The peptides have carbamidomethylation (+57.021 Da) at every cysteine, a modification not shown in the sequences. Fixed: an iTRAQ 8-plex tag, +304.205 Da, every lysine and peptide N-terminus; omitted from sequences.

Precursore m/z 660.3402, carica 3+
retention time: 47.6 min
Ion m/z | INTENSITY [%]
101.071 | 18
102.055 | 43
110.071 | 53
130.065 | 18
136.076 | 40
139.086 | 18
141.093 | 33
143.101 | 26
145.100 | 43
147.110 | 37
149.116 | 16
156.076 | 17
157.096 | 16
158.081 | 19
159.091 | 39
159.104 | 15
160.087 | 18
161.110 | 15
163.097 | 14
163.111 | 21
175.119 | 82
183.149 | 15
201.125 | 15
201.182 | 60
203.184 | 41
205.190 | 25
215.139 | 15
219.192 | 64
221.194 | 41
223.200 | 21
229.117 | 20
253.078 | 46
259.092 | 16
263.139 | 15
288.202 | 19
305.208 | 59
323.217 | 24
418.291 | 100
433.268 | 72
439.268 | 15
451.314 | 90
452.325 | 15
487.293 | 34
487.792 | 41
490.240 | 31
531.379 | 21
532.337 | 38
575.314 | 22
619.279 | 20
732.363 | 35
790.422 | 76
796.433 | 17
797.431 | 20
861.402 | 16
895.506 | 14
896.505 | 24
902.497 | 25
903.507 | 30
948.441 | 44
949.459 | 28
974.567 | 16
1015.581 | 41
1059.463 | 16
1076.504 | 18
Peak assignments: 175.119 -> y1 +R; 490.240 -> y3 +WE; 619.279 -> y4 +E; 732.363 -> y5 +L; 861.402 -> y6 +E; 948.441 -> y7 +S; 1076.504 -> y8 +Q; 433.268 -> b1 +Q; 532.337 -> b2 +V; 790.422 -> b4 +EE; 903.507 -> b5 +L; 1059.463 -> y8-NH3; 101.071 -> Q immonium; 102.055 -> E immonium; 159.091 -> W immonium
First choice: QVEELQSELEWER - 99%
Precursor mass error: +1.9 ppm; Protein: Uso1p (C7M84_010184, A0A423T4T4); Residues the ladder does not order: W11-E12

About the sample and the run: Derived from Penaeus vannamei. Conditions of this sample: material: hepatopancreas; treatment: white spot syndrome virus infection; time: 12 h post infection. Protein digestion was performed with trypsin. Measurements were performed with Q Exactive HF as the instrument.